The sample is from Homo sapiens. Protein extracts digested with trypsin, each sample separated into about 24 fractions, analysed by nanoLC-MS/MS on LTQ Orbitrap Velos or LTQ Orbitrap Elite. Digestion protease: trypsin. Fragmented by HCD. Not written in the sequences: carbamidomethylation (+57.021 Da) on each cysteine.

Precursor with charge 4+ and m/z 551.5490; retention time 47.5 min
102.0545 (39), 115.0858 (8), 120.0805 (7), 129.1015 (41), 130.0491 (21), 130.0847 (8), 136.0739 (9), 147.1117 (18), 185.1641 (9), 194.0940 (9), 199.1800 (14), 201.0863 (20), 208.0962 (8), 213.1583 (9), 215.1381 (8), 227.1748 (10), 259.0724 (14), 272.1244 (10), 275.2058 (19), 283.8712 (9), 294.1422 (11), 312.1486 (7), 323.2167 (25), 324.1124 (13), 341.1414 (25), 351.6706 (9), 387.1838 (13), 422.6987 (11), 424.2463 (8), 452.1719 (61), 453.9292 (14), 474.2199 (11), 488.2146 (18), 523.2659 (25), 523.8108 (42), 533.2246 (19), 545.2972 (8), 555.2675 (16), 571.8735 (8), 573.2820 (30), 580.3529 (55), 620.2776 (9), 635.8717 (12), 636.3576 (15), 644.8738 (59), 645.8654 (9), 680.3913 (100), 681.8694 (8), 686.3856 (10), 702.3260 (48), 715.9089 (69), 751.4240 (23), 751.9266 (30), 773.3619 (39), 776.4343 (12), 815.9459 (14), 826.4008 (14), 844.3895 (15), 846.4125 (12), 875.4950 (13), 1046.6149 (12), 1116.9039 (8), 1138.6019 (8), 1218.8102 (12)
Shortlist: {"(+42.01)-SEKSVEAAAELSAKDLKEKK": 0.99}
Chemical formula: C94H163N25O35
Calculated monoisotopic mass: 2202.1743 Da
Mass error: -3.4 ppm
Cleavages seen: 13 of 19
Protein: Parathymosin (PTMS, P20962)
Residues: 2-21
Taxon: Homo sapiens
Precursor neutral mass: 2202.167 Da
Peak labels:
| m/z | ion |
|---|---|
| 102.05 | a_1 |
| 129.10 | y_1-H2O |
| 130.05 | b_1 |
| 130.08 | y_1-NH3 |
| 147.11 | y_1 |
| 194.09 | b_3++ |
| 201.09 | int(EA) |
| 272.12 | int(EAA) |
| 275.21 | y_2 |
| 323.22 | y_5++ |
| 351.67 | b_6++ |
| 387.18 | b_3 |
| 422.70 | b_8++ |
| 453.93 | y_12+++ |
| 474.22 | b_4 |
| 523.81 | y_9++ |
| 555.27 | b_5-H2O |
| 573.28 | b_5 |
| 580.35 | y_10++ |
| 635.87 | y_11-H2O++ |
| 636.36 | y_11-NH3++ |
| 644.87 | y_11++ |
| 680.39 | y_12++ |
| 702.33 | b_6 |
| 715.91 | y_13++ |
| 751.42 | y_14++ |
| 751.93 | y_14++ M+1 |
| 773.36 | b_7 |
| 815.95 | y_15++ |
| 844.39 | b_8 |
| 1046.61 | y_9 |